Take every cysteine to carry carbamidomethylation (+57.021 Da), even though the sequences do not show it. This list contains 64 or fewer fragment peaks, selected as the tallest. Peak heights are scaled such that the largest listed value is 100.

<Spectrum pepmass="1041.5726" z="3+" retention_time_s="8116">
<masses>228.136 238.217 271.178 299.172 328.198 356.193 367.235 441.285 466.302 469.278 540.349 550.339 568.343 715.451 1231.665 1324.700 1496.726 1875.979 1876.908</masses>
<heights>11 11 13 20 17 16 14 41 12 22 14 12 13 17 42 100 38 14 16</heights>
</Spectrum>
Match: GLAGGLVPTIGLVVHEIGDPYFSDIASGVIR
Conf.: 60%
Neutral mass: 3121.696 Da
Fragment assignments:
internal GGL: 228.136
y2-NH3: 271.178
b4: 299.172
a5: 328.198
b5: 356.193
internal GLVP: 367.235
a6: 441.285
b6: 469.278
a7: 540.349
b7-H2O: 550.339
b7: 568.343
y7: 715.451
y12: 1324.700
y14: 1496.726

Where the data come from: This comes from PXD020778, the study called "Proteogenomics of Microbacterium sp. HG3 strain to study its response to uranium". Source organism: Microbacterium sp. Sample conditions: strain: HG3. The proteins had been digested by trypsin. Note that the instrument was Q Exactive HF.